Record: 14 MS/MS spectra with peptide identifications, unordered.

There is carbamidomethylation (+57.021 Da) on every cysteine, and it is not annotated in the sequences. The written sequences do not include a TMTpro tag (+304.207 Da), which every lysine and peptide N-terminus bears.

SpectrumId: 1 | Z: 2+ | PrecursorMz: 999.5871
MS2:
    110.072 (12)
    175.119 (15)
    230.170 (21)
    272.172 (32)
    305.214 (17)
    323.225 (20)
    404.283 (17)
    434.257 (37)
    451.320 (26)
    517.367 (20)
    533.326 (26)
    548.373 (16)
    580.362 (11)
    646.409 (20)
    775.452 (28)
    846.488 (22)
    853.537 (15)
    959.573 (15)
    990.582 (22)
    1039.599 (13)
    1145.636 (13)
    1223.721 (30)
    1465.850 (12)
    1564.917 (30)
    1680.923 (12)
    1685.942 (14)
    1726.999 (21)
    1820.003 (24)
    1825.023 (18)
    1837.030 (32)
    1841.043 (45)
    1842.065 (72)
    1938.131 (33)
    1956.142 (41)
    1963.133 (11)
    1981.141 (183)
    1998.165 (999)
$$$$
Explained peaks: 175.119: y1; 272.172: y2; 305.214: whole tag; 434.257: b1; 533.326: b2; 646.409: b3; 775.452: b4; 846.488: b5; 853.537: y7; 959.573: b6; 990.582: parent-H2O²⁺; 1039.599: y9; 1145.636: b8; 1223.721: y11; 1465.850: y13; 1564.917: y14; 1726.999: b13; 1998.165: parent
Peptide: EVLEALGEVLVNRPR
Probability correct: 99%
PTMs: only the fixed ones | Molecular formula: C82[13C]7H153N23[15N]2O26 | Protein: ATP-binding cassette sub-family F member 1 (ABCF1, A0A9F2R8D3)

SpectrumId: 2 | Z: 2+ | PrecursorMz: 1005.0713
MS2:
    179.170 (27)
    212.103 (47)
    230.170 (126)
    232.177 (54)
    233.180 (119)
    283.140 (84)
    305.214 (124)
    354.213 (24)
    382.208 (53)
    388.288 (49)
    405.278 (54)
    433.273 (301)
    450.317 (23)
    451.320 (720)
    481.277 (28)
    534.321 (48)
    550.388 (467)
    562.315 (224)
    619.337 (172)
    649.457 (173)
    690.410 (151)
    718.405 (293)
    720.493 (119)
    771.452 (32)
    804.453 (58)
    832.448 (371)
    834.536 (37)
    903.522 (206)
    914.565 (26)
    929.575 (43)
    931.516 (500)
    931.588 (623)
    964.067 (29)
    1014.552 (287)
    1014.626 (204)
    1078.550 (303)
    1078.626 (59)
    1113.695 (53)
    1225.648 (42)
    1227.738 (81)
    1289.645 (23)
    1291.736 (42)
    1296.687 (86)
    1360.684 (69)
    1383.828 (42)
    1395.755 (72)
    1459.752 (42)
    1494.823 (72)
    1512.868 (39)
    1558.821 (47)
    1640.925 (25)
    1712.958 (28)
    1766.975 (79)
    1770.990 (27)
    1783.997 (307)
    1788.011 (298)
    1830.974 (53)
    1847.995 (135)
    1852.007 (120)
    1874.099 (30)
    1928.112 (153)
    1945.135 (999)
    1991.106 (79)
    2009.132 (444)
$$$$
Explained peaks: 212.103: int PN; 283.140: int PNA; 305.214: whole tag; 382.208: int PNAV; 405.278: a1; 433.273: b1; 451.320: y1; 481.277: int PNAVV; 534.321: a2; 550.388: y2; 562.315: b2; 619.337: b3; 649.457: y3; 690.410: a4; 718.405: b4; 720.493: y4; 804.453: a5; 832.448: b5; 834.536: y5; 903.522: a6; 914.565: y6-NH3; 931.516: b6; 931.588: y6; 1014.552: b7-CH4SO; 1014.626: y7-CH4SO; 1078.550: b7; 1078.626: y7; 1113.695: y8-CH4SO; 1225.648: b9-CH4SO; 1227.738: y9-CH4SO; 1289.645: b9; 1291.736: y9; 1296.687: b10-CH4SO; 1360.684: b10; 1383.828: y11-CH4SO; 1395.755: b11-CH4SO; 1459.752: b11; 1494.823: b12-CH4SO; 1512.868: y12-CH4SO; 1558.821: b12; 2009.132: parent
Peptide: QEGVNVM[+15.9949]PNAVVK
Probability correct: 99%
PTMs: oxidation on M7 | Molecular formula: C75[13C]14H151N19[15N]4O26S | Protein: Apoptosis-inducing factor 1, mitochondrial (AIFM1, A0A9F2WLA6)

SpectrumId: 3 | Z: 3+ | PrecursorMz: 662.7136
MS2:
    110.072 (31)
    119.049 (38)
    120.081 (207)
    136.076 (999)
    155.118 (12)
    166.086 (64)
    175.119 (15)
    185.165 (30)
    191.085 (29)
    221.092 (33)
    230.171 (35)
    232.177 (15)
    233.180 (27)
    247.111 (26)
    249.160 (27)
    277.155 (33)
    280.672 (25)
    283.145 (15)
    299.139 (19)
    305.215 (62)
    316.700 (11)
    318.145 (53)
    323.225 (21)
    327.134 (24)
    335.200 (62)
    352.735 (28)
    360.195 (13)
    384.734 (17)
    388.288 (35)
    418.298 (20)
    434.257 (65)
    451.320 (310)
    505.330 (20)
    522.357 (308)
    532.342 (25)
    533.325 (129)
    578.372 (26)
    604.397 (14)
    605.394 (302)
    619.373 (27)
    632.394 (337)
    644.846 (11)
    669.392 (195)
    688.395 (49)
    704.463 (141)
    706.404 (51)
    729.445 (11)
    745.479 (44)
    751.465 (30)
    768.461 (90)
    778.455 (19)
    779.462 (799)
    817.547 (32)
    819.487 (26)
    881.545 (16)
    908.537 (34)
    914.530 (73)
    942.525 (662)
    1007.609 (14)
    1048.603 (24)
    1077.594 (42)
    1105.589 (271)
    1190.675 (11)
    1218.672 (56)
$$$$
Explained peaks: 120.081: F immonium; 136.076: Y immonium; 247.111: int VM[+15.9949]; 249.160: int YL-CO; 277.155: int YL; 299.139: int YY-CO; 305.215: whole tag; 327.134: int YY; 335.200: y3²⁺; 352.735: y4-CH4SO²⁺; 360.195: int LVM[+15.9949]; 384.734: y4²⁺; 434.257: b1; 451.320: y1; 505.330: a2; 522.357: y2; 533.325: b2; 604.397: a3; 605.394: y3-CH4SO; 632.394: b3; 669.392: y3; 704.463: y4-CH4SO; 751.465: a4; 768.461: y4; 779.462: b4; 817.547: y5-CH4SO; 881.545: y5; 914.530: a5; 942.525: b5; 1077.594: a6; 1105.589: b6; 1190.675: a7; 1218.672: b7
Peptide: EVVFYYLVM[+15.9949]AK
Probability correct: 99%
PTMs: oxidation on M9 | Molecular formula: C83[13C]14H150N14[15N]4O23S | Protein: Alpha-2-macroglobulin-like (LOC103049361, A0A9F5IN91)

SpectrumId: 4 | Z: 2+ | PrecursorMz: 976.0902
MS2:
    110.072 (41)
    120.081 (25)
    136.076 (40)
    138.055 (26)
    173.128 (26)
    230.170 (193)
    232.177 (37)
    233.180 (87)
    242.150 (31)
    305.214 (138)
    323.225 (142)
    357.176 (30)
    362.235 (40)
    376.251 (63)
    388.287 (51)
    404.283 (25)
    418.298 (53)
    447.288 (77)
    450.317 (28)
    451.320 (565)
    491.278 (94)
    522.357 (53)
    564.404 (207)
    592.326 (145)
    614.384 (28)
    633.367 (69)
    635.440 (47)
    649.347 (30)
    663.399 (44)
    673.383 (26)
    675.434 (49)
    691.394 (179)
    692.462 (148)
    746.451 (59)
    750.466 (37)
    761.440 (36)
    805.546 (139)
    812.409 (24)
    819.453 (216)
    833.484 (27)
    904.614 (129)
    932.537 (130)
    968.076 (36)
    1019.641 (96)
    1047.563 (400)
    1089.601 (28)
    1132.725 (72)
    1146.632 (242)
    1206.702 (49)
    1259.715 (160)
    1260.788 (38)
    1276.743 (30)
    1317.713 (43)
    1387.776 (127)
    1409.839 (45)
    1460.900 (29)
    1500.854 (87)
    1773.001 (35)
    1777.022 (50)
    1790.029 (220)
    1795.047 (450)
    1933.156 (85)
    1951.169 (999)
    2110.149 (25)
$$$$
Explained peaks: 242.150: int QL; 305.214: whole tag; 357.176: int QLD; 362.235: b1; 451.320: y1; 491.278: b2; 564.404: y2; 592.326: b3; 663.399: a4; 673.383: b4-H2O; 675.434: y3-NH3; 691.394: b4; 692.462: y3; 805.546: y4; 819.453: b5; 904.614: y5; 932.537: b6; 1019.641: y6; 1047.563: b7; 1132.725: y7; 1146.632: b8; 1259.715: b9; 1260.788: y8; 1387.776: b10; 1460.900: y10; 1500.854: b11; 1951.169: parent
Peptide: GETVQLDVLQIK
Probability correct: 99%
PTMs: only the fixed ones | Molecular formula: C75[13C]14H153N17[15N]4O26 | Protein: Acylglycerol kinase, mitochondrial (AGK, A0A9F2WJJ1)

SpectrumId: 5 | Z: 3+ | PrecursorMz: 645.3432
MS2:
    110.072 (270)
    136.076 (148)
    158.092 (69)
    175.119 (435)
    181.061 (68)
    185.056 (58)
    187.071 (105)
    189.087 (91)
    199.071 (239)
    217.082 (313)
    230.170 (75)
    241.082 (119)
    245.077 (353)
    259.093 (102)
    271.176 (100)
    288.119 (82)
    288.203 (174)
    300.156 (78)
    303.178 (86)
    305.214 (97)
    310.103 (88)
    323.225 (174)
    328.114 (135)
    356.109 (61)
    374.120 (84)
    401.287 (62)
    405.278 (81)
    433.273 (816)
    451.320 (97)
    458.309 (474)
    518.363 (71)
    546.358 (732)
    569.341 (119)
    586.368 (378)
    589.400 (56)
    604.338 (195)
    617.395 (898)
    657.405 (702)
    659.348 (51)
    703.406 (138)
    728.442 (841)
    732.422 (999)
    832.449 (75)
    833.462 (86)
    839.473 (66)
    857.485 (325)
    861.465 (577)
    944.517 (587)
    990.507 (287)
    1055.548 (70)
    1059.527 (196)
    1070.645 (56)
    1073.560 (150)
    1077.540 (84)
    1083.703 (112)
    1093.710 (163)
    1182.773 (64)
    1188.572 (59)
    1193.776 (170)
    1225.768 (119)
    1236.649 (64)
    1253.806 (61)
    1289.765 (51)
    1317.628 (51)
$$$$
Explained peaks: 158.092: y1-NH3; 175.119: y1; 187.071: int AD; 189.087: int ES-CO; 199.071: int ES-H2O; 217.082: int ES; 241.082: int EE-H2O; 245.077: int DE; 259.093: int EE; 271.176: y2-NH3; 288.119: int SEA; 288.203: y2; 300.156: int LAD; 305.214: whole tag; 356.109: int DEE-H2O; 374.120: int DEE; 401.287: y3; 405.278: a1; 433.273: b1; 458.309: y4; 518.363: a2; 546.358: b2; 569.341: y5-NH3; 586.368: y5; 589.400: a3; 617.395: b3; 657.405: y6; 728.442: y7; 732.422: b4; 839.473: y8-H2O; 857.485: y8; 861.465: b5; 944.517: y9; 990.507: b6; 1055.548: y10-H2O; 1059.527: b7-H2O; 1073.560: y10; 1077.540: b7; 1188.572: b8-H2O; 1317.628: y12
Peptide: QLADEESEAAQGLLR
Probability correct: 99%
PTMs: only the fixed ones | Molecular formula: C75[13C]7H137N21[15N]2O30 | Protein: Laminin subunit alpha-4 (LAMA4, A0A9F2R0Q6)

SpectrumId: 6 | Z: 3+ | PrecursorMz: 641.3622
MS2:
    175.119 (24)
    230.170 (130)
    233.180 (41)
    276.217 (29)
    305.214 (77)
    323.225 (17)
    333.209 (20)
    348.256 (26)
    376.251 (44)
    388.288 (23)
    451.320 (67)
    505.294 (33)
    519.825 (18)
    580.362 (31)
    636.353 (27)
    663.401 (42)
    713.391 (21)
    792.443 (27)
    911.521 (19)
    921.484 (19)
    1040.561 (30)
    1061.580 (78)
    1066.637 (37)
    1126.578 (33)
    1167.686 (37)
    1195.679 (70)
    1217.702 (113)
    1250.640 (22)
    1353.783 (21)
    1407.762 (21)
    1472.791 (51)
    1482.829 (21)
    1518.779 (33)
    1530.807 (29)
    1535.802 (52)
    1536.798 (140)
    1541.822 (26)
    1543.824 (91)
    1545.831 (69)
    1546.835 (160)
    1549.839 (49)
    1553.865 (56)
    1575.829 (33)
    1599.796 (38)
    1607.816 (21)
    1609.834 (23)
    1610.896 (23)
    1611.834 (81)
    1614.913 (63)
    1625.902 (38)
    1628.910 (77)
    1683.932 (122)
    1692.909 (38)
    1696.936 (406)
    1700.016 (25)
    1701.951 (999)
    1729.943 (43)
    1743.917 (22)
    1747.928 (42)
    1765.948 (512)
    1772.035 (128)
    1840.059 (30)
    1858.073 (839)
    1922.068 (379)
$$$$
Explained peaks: 305.214: whole tag; 348.256: a1; 376.251: b1; 451.320: y1; 505.294: b2; 580.362: y2; 663.401: y3-CH4SO; 792.443: y4-CH4SO; 921.484: y5-CH4SO; 1066.637: b4; 1167.686: a5; 1195.679: b5; 1353.783: y6-CH4SO; 1407.762: b7-CH4SO; 1482.829: y7-CH4SO; 1546.835: y7; 1922.068: parent
Peptide: AEKEEM[+15.9949]EK
Probability correct: 90%
PTMs: oxidation on M6 | Molecular formula: C64[13C]21H143N13[15N]6O27S | Protein: ADP-ribose pyrophosphatase, mitochondrial (NUDT9, A0A9F2WL04)

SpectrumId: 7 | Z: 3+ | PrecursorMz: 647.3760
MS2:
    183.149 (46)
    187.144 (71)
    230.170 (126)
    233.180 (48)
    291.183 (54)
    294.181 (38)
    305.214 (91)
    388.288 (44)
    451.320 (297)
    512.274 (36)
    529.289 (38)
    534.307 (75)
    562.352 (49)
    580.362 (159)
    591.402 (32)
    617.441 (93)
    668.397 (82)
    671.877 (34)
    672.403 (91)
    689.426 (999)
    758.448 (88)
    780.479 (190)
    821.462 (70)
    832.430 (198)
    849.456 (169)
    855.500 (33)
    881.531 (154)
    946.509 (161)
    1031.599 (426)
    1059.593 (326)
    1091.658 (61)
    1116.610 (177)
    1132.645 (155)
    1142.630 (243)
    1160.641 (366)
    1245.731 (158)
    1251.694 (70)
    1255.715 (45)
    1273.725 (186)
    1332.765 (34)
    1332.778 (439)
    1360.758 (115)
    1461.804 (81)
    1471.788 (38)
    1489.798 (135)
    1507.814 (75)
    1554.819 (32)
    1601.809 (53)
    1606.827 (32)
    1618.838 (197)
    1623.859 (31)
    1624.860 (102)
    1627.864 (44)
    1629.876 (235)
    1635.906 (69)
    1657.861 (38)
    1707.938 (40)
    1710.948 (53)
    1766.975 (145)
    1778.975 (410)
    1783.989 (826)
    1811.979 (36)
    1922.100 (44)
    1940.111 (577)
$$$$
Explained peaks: 305.214: whole tag; 451.320: y1; 562.352: y2-H2O; 580.362: y2; 671.877: b9-H2O²⁺; 672.403: b3-NH3; 689.426: b3; 780.479: y4; 821.462: a4; 832.430: b4-NH3; 849.456: b4; 881.531: y5; 946.509: b5; 1031.599: a6; 1059.593: b6; 1091.658: y7; 1132.645: a7; 1142.630: b7-H2O; 1160.641: b7; 1245.731: a8; 1251.694: y8; 1255.715: b8-H2O; 1273.725: b8; 1332.765: a9; 1360.758: b9; 1461.804: y10-H2O; 1471.788: b10-H2O; 1489.798: b10; 1940.111: parent
Peptide: RLDCPLTLSEK
Probability correct: 99%
PTMs: only the fixed ones | Molecular formula: C72[13C]14H148N18[15N]4O25S | Protein: Aconitate hydratase, mitochondrial (ACO2, A0A9F2KV47)

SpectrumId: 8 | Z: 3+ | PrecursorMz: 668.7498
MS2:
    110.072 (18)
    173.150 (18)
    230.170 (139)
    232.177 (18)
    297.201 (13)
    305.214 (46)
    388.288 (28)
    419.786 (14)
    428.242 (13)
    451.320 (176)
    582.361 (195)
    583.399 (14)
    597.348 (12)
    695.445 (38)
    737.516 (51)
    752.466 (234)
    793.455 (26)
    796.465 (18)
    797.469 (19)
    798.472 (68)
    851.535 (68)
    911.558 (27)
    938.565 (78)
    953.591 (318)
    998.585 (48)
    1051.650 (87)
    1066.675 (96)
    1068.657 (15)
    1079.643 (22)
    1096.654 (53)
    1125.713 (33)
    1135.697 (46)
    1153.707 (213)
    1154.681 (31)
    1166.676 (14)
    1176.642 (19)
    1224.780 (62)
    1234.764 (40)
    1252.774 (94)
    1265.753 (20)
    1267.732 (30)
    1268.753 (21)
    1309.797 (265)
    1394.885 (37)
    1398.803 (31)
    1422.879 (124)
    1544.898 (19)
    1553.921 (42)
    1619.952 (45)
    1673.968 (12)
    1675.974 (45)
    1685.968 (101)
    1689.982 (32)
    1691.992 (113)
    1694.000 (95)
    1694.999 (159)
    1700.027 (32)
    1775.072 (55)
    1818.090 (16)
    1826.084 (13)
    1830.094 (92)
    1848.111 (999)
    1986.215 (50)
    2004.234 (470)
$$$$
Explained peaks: 305.214: whole tag; 419.786: b2²⁺; 451.320: y1; 582.361: y2; 695.445: y3; 737.516: b1; 752.466: y4; 851.535: y5; 938.565: y6; 953.591: b3; 1051.650: y7; 1066.675: b4; 1125.713: a5; 1135.697: b5-H2O; 1153.707: b5; 1166.676: y8; 1224.780: a6; 1234.764: b6-H2O; 1252.774: b6; 1267.732: y9; 1309.797: b7; 1394.885: a8; 1422.879: b8; 1553.921: b9; 2004.234: parent
Peptide: KTDLSVGIMK
Probability correct: 99%
PTMs: only the fixed ones | Molecular formula: C71[13C]21H161N15[15N]6O24S | Protein: Leucine-rich PPR motif-containing protein, mitochondrial (LRPPRC, A0A9F2NB06)

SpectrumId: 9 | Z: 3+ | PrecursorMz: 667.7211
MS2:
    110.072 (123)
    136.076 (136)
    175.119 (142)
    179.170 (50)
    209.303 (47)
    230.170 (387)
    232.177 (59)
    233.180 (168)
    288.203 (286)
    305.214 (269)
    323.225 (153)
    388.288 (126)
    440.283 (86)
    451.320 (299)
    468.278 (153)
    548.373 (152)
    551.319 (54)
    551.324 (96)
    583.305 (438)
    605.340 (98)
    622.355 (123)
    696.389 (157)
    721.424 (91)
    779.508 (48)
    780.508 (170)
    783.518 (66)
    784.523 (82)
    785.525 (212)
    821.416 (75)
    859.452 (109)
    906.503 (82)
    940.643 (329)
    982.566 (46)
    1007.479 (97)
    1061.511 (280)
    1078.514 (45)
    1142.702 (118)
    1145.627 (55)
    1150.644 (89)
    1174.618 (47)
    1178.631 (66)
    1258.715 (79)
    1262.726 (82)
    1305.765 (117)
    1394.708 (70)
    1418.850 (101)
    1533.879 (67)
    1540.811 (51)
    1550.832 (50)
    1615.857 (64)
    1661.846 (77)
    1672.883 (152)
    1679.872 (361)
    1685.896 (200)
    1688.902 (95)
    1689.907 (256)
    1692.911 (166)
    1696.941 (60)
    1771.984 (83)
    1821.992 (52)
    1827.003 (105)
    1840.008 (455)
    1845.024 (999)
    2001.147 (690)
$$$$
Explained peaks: 136.076: Y immonium; 305.214: whole tag; 440.283: a1; 451.320: y1; 468.278: b1; 583.305: b2; 696.389: b3; 859.452: b4; 940.643: y3; 1061.511: b6; 1142.702: y5; 1305.765: y6; 1418.850: y7; 1533.879: y8; 1550.832: b8; 2001.147: parent
Peptide: YDIYSDGKK
Probability correct: 99%
PTMs: only the fixed ones | Molecular formula: C73[13C]21H148N14[15N]6O26 | Protein: Titin (TTN, A0A9F5I8Y1)

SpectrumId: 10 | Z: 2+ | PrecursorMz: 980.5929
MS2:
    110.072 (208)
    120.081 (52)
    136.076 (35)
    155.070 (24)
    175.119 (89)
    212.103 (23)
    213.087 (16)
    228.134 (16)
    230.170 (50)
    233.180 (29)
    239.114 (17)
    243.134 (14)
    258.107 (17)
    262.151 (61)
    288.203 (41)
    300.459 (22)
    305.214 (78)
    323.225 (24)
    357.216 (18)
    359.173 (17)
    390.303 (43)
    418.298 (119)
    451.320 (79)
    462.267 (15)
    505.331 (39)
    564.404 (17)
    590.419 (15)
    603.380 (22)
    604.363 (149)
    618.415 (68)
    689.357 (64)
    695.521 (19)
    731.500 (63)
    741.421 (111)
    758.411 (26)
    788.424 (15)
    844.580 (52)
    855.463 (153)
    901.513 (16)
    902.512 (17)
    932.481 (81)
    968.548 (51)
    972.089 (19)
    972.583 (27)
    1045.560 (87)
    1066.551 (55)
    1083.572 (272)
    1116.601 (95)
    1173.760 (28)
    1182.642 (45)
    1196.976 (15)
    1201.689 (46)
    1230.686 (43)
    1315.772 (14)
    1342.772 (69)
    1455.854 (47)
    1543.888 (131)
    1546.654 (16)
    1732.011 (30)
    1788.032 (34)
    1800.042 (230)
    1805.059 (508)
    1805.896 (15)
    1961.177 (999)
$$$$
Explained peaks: 175.119: y1; 288.203: y2; 305.214: whole tag; 390.303: a1; 418.298: b1; 505.331: b2; 590.419: a3; 618.415: b3; 689.357: y6; 731.500: b4; 788.424: y7; 844.580: b5; 901.513: y8; 902.512: y8 13C; 1116.601: y10; 1342.772: y12; 1455.854: y13
Peptide: LSLLLSQLVGSQEIR
Probability correct: 99%
PTMs: only the fixed ones | Molecular formula: C81[13C]7H155N21[15N]2O26 | Protein: Nuclear pore complex protein Nup98-Nup96 (NUP98, A0A9F5MYV7)

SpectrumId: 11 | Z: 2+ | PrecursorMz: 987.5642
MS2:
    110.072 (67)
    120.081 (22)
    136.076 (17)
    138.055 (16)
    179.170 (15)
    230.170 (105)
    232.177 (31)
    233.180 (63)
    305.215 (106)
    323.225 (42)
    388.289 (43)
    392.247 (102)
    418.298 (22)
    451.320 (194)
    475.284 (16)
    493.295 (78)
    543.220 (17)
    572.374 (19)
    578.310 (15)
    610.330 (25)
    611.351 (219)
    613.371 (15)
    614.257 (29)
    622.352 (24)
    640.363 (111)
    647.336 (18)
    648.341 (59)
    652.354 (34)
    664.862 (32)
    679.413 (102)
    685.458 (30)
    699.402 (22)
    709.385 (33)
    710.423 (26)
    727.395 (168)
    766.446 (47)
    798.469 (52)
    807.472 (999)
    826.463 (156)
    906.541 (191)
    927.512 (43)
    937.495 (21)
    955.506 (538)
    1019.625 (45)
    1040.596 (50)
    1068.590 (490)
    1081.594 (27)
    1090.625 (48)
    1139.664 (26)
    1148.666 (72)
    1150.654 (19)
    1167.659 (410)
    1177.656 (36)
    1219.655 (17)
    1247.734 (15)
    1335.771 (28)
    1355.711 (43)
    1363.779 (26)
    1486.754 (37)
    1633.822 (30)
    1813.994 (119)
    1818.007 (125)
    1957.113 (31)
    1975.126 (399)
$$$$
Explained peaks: 120.081: F immonium; 305.215: whole tag; 392.247: b1; 451.320: y1; 475.284: b2-H2O; 493.295: b2; 611.351: y2; 622.352: b3-H2O; 640.363: b3; 699.402: a4; 709.385: b4-H2O; 710.423: y3; 727.395: b4; 798.469: a5; 807.472: y4; 826.463: b5; 906.541: y5; 927.512: a6; 937.495: b6-H2O; 955.506: b6; 1019.625: y6; 1040.596: a7; 1068.590: b7; 1139.664: a8; 1148.666: y7; 1167.659: b8; 1247.734: y8; 1363.779: b10
Peptide: STFSVEIVPVCK
Probability correct: 99%
PTMs: only the fixed ones | Molecular formula: C77[13C]14H150N16[15N]4O25S | Protein: 60S ribosomal export protein NMD3 (NMD3, A0A9F2R6D3)

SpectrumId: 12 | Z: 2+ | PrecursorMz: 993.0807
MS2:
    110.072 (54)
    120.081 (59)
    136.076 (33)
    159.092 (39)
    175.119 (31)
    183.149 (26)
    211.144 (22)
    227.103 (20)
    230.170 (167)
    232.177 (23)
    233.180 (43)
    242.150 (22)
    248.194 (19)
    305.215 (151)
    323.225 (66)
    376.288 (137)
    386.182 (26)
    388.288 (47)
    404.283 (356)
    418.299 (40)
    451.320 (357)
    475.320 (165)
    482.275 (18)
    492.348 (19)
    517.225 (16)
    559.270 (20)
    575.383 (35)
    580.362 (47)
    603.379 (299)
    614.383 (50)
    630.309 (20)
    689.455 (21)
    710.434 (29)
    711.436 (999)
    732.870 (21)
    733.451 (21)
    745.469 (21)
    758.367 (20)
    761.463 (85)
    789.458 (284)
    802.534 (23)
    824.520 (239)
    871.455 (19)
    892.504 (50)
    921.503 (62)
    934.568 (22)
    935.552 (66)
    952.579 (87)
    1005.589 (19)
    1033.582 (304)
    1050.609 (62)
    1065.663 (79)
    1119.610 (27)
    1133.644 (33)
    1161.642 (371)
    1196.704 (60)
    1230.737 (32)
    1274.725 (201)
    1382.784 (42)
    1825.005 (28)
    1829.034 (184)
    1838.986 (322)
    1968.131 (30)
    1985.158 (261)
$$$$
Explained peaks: 136.076: Y immonium; 159.092: W immonium; 183.149: int LP-CO; 211.144: int LP; 242.150: int IQ; 305.215: whole tag; 376.288: a1; 386.182: int AQW; 404.283: b1; 451.320: y1; 475.320: b2; 517.225: int AQWM; 559.270: int QWMI; 575.383: a3; 603.379: b3; 614.383: y2; 711.436: y3; 761.463: a4; 789.458: b4; 824.520: y4; 935.552: y5-NH3; 952.579: y5; 1005.589: a6; 1033.582: b6; 1065.663: y6; 1133.644: a7; 1161.642: b7; 1196.704: y7; 1274.725: b8; 1382.784: y8; 1985.158: parent
Peptide: VAQWMIQLPYK
Probability correct: 99%
PTMs: only the fixed ones | Molecular formula: C82[13C]14H151N17[15N]4O21S | Protein: Adenosine kinase (ADK, A0A9F5IHS7)

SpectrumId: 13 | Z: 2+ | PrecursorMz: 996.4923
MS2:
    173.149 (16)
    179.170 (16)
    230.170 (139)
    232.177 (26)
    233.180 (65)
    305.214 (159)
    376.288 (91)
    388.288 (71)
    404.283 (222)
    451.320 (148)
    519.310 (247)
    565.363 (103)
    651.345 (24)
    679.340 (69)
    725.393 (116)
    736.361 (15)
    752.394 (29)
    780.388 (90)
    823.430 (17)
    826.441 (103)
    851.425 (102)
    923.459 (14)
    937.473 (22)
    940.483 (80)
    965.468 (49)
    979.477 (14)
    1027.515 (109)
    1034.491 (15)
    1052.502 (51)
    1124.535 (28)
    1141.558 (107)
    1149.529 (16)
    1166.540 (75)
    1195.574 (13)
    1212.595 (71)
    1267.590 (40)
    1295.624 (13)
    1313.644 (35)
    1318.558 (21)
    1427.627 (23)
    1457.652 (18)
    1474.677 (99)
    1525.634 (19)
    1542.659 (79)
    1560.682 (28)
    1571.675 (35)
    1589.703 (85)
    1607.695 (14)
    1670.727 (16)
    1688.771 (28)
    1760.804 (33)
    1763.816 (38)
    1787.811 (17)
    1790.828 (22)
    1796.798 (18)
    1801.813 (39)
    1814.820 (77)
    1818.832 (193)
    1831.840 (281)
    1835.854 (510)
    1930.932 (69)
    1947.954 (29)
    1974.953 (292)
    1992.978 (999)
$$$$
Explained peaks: 305.214: whole tag; 376.288: a1; 404.283: b1; 451.320: y1; 519.310: b2; 565.363: y2; 651.345: a3; 679.340: b3; 725.393: y3; 752.394: a4; 780.388: b4; 823.430: a5; 826.441: y4; 851.425: b5; 923.459: y5-NH3; 937.473: a6; 940.483: y5; 965.468: b6; 1027.515: y6; 1034.491: b7-H2O; 1052.502: b7; 1124.535: y7-NH3; 1141.558: y7; 1166.540: b8; 1195.574: y8-NH3; 1212.595: y8; 1267.590: b9; 1295.624: y9-H2O; 1313.644: y9; 1427.627: b10; 1571.675: y11-NH3
Peptide: VDCTANSNTCNK
Probability correct: 99%
PTMs: only the fixed ones | Molecular formula: C67[13C]14H136N20[15N]4O29S2 | Protein: Protein disulfide-isomerase (PDIA3, A0A9F5MXB5)

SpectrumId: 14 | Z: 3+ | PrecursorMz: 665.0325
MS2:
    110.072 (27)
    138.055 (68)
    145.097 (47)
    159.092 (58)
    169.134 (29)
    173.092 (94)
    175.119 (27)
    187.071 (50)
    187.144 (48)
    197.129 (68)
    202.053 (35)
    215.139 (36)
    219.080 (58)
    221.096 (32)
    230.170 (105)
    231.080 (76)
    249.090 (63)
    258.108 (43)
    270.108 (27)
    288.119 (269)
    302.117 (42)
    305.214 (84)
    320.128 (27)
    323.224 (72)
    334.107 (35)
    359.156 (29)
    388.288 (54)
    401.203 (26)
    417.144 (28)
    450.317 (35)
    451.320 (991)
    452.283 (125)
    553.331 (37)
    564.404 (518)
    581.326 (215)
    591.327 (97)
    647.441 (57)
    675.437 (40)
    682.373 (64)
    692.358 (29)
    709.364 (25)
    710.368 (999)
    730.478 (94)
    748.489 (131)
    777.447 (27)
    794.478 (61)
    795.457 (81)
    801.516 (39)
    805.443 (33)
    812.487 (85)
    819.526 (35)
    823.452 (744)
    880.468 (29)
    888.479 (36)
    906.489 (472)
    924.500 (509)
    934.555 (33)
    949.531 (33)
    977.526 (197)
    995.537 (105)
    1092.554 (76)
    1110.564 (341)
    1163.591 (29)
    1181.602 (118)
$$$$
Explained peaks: 145.097: int TA-CO; 173.092: int TA; 187.071: int AD; 187.144: int IT-CO; 197.129: int IT-H2O; 215.139: int IT; 219.080: int AM[+15.9949]; 221.096: int M[+15.9949]T-CO; 231.080: int M[+15.9949]T-H2O; 249.090: int M[+15.9949]T; 258.108: int ADA; 270.108: int TAD-H2O; 288.119: int TAD; 302.117: int AM[+15.9949]T-H2O; 305.214: whole tag; 320.128: int AM[+15.9949]T; 334.107: int DAM[+15.9949]; 359.156: int TADA; 401.203: int ITAD; 451.320: y1; 452.283: b1; 553.331: a2; 564.404: y2; 581.326: b2; 647.441: y3-H2O; 682.373: a3; 692.358: b3-H2O; 710.368: b3; 748.489: y4-CH4SO; 794.478: y4-H2O; 795.457: y4-NH3; 805.443: b4-H2O; 812.487: y4; 819.526: y5-CH4SO; 823.452: b4; 906.489: b5-H2O; 924.500: b5; 934.555: y6-CH4SO; 977.526: b6-H2O; 995.537: b6; 1092.554: b7-H2O; 1110.564: b7; 1163.591: b8-H2O; 1181.602: b8
Peptide: FEEITADAM[+15.9949]TLK
Probability correct: 99%
PTMs: oxidation on M9 | Molecular formula: C76[13C]14H147N15[15N]4O28S | Protein: Titin (TTN, A0A9F5I8Y1)

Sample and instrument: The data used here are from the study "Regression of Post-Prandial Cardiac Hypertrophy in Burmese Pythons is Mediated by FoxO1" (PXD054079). Sample species: Python bivittatus. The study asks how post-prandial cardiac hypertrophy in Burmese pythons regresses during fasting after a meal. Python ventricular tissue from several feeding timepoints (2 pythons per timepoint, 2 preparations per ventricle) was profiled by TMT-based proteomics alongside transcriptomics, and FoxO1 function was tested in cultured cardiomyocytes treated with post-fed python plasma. The digest was prepared with trypsin. Which instrument? Q Exactive HF-X. These are deconvoluted peaks, so an ion of higher charge, the precursor included, can appear at its 1+ m/z.